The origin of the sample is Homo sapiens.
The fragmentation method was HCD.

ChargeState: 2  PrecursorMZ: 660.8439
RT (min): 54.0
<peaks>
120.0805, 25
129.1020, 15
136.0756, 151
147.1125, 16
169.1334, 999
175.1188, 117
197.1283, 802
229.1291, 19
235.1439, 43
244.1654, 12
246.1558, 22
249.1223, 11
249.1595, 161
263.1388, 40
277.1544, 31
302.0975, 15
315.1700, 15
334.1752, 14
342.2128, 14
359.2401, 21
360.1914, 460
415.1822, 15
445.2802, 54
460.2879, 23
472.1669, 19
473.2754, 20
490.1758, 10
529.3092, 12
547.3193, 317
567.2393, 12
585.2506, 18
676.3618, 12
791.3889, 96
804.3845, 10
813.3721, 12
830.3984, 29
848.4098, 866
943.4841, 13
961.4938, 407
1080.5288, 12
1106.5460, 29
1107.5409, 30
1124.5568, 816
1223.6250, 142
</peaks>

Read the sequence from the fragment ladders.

The neutral mass calculated from the precursor m/z 660.8439 and charge 2+ is 1319.673 Da.

y series from the C-terminal end, starting value H2O + H+ (19.018):
y1 175.1188: +156.1010 = R
y2 246.1558: +71.0370 = A
y3 359.2401: +113.0843 = L/I
y4 460.2879: +101.0478 = T
y5 547.3193: +87.0314 = S
y7 791.3889: +244.0696 = a gap, perhaps D + E, or M(+15.99) + P
y8 848.4098: +57.0209 = G
y9 961.4938: +113.0840 = L/I
y10 1124.5568: +163.0630 = Y
y11 1223.6250: +99.0682 = V
Last y ion to whole peptide (MH+): 97.06 = P

b series read N-terminus first; origin at a proton (1.007):
b2 197.1283: +196.1210 = a gap, perhaps P + V
b3 360.1914: +163.0631 = Y
b4 473.2754: +113.0840 = L/I

Result: PVYLG[244.0696]STLAR, incomplete where a mass is shown. Any L could be I.

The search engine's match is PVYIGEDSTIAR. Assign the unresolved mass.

244.0696: ED, 244.070 by calculation
Peptide mass: 1319.672 Da (calculated).

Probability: 99%
What each peak is:
ion	m/z
Y immonium	136.08
a2+	169.13
y1+	175.12
b2+	197.13
y2-NH3+	229.13
int. VY-CO	235.14
y2+	246.16
int. YI-CO	249.16
int. VY	263.14
int. YI	277.15
int. GED	302.10
int. YIG	334.18
y3-NH3+	342.21
y3+	359.24
b3+	360.19
int. IGED	415.18
a4+	445.28
y4+	460.29
b4+	473.28
y5-H2O+	529.31
y5+	547.32
y7+	791.39
y8-H2O+	830.40
y8+	848.41
y9-H2O+	943.48
y9+	961.49
y10-H2O+	1106.55
y10-NH3+	1107.54
y10+	1124.56
y11+	1223.63